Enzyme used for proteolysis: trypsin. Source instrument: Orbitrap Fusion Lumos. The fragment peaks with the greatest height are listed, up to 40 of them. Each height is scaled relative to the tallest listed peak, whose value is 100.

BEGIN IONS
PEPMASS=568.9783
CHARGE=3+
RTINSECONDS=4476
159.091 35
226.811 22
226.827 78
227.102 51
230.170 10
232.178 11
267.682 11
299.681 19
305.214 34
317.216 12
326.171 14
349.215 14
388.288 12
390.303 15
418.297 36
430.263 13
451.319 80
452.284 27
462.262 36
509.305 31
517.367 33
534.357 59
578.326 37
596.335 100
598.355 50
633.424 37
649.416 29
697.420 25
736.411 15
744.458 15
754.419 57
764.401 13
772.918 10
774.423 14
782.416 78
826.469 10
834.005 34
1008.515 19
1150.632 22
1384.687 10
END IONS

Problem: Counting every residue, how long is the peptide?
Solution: Residues: 9.

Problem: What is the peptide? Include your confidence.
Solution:
1. (tmtpro)-FGSWPEVM(ox)K(tmtpro) - confident, 99%

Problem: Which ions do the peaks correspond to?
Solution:
- b3, 596.335
- y1, 451.319
- b4, 782.416
- y2-64, 534.357
- a4, 754.419
- PE internal, 227.102
- y2, 598.355
- y3-64, 633.424
- b3-18, 578.326
- y5^2, 462.262
- imm(W), 159.091
- cleaved tag, 305.214
- b2, 509.305
- b1, 452.284
- y3, 697.420
- y2^2, 299.681
- b6, 1008.515
- PEV internal, 326.171
- y3^2, 349.215
- y5-64^2, 430.263
- b4-18, 764.401
- y3-64^2, 317.216
- y2-64^2, 267.682
- y4, 826.469

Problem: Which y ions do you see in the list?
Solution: y1, y2, y3, y4 and y5.